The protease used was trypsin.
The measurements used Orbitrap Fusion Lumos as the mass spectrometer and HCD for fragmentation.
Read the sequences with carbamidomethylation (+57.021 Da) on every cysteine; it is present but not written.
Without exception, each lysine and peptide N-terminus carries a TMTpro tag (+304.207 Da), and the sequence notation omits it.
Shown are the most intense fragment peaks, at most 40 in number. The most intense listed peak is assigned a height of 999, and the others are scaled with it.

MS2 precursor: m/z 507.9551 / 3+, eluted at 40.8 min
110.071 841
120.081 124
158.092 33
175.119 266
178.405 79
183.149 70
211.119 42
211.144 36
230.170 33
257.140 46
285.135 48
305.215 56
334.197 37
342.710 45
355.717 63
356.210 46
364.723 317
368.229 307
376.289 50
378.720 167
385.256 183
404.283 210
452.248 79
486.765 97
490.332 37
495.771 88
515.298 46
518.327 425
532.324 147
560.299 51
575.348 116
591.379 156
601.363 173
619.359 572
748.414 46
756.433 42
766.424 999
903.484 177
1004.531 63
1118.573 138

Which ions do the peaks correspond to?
[(110.07, "immonium H"), (120.08, "immonium F"), (158.09, "y1-NH3"), (175.12, "y1"), (183.15, "int PL-CO"), (211.14, "int PL"), (257.14, "int HF-CO"), (285.14, "int HF"), (305.22, "intact tag"), (368.23, "y3-NH3"), (376.29, "a1"), (378.72, "b4 2+"), (385.26, "y3"), (404.28, "b1"), (486.77, "b6-H2O 2+"), (490.33, "a2"), (495.77, "b6 2+"), (515.30, "y4-NH3"), (518.33, "b2"), (532.32, "y4"), (560.30, "b7-H2O 2+"), (591.38, "a3"), (601.36, "b3-H2O"), (619.36, "y5"), (748.41, "y6-H2O"), (756.43, "b4"), (766.42, "y6"), (1004.53, "y8"), (1118.57, "y9")]

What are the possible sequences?
1. VNTHFSFPLR (prob. 0.99)